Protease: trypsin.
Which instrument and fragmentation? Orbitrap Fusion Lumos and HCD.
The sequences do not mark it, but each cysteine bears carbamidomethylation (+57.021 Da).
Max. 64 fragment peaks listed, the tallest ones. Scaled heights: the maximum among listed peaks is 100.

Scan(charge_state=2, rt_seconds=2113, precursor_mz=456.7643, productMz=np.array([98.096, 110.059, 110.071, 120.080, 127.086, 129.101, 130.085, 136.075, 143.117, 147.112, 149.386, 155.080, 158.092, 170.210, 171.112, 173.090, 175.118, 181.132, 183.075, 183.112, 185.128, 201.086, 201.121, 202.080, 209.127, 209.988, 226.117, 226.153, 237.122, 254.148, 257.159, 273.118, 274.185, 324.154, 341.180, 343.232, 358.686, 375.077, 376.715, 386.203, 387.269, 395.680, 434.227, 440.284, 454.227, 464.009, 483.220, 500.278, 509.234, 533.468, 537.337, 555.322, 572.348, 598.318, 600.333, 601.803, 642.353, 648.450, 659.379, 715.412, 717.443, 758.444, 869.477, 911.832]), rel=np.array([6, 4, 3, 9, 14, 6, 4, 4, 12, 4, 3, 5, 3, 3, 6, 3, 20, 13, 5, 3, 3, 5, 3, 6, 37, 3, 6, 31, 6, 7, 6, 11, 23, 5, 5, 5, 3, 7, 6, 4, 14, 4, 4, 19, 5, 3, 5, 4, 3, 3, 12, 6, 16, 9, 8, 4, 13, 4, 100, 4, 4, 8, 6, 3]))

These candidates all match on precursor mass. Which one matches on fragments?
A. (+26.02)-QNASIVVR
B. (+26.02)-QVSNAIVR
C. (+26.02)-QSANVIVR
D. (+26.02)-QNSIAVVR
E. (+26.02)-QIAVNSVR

It's B: (+26.02)-QVSNAIVR. How many b and y ions match? 4 for A, 9 for B, 5 for C, 4 for D and 4 for E.

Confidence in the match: 90%
Annotation: y6 = 659.379 | a2 = 226.153 | y2 = 274.185 | y1 = 175.118 | y5 = 572.348 | a1 = 127.086 | y3 = 387.269 | y6-NH3 = 642.353 | int. SNA = 273.118 | y7 = 758.444 | b2 = 254.148 | y5-NH3 = 555.322 | b2-NH3 = 237.122 | int. SN = 202.080 | y2-NH3 = 257.159 | b3 = 341.180 | b3-NH3 = 324.154 | b1 = 155.080 | int. SNAI = 386.203 | b5-NH3 = 509.234 | int. AI = 185.128 | y1-NH3 = 158.092